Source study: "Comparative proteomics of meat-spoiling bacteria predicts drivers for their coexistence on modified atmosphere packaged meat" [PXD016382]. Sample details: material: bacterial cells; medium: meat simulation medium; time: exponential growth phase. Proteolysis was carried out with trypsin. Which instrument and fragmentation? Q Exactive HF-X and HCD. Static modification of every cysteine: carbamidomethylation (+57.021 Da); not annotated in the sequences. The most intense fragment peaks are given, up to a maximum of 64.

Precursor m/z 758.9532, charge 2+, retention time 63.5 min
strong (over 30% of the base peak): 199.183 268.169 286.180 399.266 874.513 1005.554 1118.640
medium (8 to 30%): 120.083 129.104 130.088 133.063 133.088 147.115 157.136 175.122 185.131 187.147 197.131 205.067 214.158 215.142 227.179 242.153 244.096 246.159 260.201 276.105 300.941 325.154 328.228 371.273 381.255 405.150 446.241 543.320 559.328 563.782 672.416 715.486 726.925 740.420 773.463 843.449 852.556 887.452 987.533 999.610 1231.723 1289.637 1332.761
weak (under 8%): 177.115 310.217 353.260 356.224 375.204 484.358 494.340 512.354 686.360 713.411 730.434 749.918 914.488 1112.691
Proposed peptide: IATLLMTTLIAEAR, probability 99%
Modified residues: none
Error: +14.8 ppm
Share of listed intensity explained: 61%
Backbone bonds with an ion: 12 of 13
Source protein: N-acetyltransferase (BTBSAS_220023, A0A1D2L9X4)
Position in protein: 95-108
Order not fixed by the main ion series: I1-A2
Fragment annotation: 175.122: y1; 246.159: y2; 375.204: y3; 446.241: y4; 559.328: y5; 672.416: y6; 773.463: y7; 874.513: y8; 1005.554: y9; 1118.640: y10; 1231.723: y11; 185.131: b2; 286.180: b3; 399.266: b4; 512.354: b5; 268.169: b3-H2O; 381.255: b4-H2O; 494.340: b5-H2O; 157.136: a2; 371.273: a4; 484.358: a5; 187.147: internal TL-CO; 197.131: internal TL-H2O; 199.183: internal LL-CO; 215.142: internal TL; 227.179: internal LL; 310.217: internal TLL-H2O; 328.228: internal TLL